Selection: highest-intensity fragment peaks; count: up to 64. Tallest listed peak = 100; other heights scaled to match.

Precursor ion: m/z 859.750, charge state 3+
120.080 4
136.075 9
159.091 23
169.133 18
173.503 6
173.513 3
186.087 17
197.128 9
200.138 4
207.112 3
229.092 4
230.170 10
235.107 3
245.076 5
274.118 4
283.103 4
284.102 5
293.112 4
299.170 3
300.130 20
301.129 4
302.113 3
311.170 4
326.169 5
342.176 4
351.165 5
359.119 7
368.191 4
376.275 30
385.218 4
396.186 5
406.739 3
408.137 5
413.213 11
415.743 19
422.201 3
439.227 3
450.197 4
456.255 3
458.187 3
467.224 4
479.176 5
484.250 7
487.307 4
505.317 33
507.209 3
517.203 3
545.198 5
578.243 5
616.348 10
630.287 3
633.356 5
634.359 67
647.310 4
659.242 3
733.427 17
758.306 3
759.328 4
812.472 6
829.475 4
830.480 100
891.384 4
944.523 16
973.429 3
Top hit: ANNIAYEDVVGGEDWNPVEEK[TMT6plex]
Posterior probability: 0.99
Could also be: nothing close
Modifications: a TMT 6/10/11-plex tag on K21
Monoisotopic mass: 2576.2234 Da
Explained intensity: 89%
Bonds covered: 12 of 20
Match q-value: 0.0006
Precursor neutral mass: 2576.228 Da
Annotation: y1+ 376.275 | y2+ 505.317 | y3+ 634.359 | y4+ 733.427 | y5+ 830.480 | y5++ 415.743 | y6+ 944.523 | b2+ 186.087 | b3+ 300.130 | b4+ 413.213 | b5+ 484.250 | b6+ 647.310 | b8+ 891.384 | y2-H2O+ 487.307 | y3-H2O+ 616.348 | y5-H2O+ 812.472 | y5-H2O++ 406.739 | b3-NH3+ 283.103 | b4-NH3+ 396.186 | b5-NH3+ 467.224 | b6-NH3+ 630.287 | b7-NH3+ 759.328 | b9-NH3+ 973.429 | a4+ 385.218 | a5+ 456.255 | int PV-CO 169.133 | int PV 197.128 | int AY-CO 207.112 | int NN 229.092 | int AY 235.107 | int ED 245.076 | int DW-CO 274.118 | int YE 293.112 | int NIA 299.170 | int WN 301.129 | int DW 302.113 | int NPV 311.170 | int PVE 326.169 | int NNI 342.176 | int GGED 359.119 | int YED 408.137 | int AYED 479.176 | int YEDV 507.209 | int EDWN 545.198 | immonium Y 136.075 | immonium W 159.091 | whole tag 230.170

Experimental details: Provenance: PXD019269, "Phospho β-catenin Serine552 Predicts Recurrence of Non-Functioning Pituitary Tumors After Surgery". Source species: Homo sapiens. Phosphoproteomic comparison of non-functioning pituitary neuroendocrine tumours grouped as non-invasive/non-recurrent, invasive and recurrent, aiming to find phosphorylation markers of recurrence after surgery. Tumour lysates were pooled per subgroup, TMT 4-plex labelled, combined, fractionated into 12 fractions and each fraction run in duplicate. Digestion protease: trypsin. Which instrument and fragmentation? LTQ Orbitrap and HCD.